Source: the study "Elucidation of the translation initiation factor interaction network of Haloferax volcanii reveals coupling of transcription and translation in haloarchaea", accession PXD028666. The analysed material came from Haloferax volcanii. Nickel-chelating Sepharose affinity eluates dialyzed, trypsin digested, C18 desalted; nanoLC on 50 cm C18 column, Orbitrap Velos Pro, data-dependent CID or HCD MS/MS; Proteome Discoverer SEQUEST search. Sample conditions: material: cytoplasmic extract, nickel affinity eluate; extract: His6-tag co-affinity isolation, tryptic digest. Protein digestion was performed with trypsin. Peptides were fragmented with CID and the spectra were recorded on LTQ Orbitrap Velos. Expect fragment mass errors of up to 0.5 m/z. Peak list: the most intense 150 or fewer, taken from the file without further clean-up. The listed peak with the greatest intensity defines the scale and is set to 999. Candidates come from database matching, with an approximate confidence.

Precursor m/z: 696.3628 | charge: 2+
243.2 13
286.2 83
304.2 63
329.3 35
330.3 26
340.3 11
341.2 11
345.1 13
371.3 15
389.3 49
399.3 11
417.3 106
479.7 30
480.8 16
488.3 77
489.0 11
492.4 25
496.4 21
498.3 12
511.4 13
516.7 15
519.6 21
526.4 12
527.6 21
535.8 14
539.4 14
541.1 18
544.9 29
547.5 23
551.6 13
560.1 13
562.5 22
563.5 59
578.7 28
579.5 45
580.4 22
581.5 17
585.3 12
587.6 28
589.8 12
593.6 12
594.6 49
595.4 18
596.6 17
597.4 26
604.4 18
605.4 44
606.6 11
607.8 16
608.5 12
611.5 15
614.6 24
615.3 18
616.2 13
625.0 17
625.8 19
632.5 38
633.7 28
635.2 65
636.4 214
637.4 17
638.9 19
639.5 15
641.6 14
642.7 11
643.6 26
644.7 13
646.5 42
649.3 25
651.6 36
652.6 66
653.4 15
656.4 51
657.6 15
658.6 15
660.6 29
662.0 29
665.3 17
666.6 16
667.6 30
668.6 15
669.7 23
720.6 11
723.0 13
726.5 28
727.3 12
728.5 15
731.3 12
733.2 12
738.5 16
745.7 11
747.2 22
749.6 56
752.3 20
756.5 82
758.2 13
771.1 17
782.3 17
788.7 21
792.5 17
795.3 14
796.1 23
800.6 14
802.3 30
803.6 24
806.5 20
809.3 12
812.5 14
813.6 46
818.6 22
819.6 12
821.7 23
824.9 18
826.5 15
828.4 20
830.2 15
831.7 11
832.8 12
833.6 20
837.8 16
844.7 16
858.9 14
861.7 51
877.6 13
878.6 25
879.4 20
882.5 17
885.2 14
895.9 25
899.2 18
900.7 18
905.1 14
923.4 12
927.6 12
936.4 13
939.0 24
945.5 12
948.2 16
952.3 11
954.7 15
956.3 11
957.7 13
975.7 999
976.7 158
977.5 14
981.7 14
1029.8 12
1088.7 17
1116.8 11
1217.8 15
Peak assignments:
286.2: b(3)-H2O
304.2: b(3)
389.3: a(4)
417.3: b(4)
488.3: y(9)++
492.4: y(4)
496.4: b(5)-H2O
544.9: y(10)++
562.5: y(5)-NH3
579.5: y(5)
580.4: y(5) 13C
636.4: y(6)
637.4: y(6) 13C
643.6: b(6)
644.7: b(6) 13C
749.6: y(7)
756.5: b(7)
813.6: b(8)
878.6: y(8)
975.7: y(9)
976.7: y(9) 13C
ID: SSEIPELGSFAVR [99%]
PTMs: none
Precursor error: +1.3 ppm
Cleavages seen: 7 of 12
Specificity: one end was not made by the enzyme
Residues the ladder does not order: S1-E3, F10-R13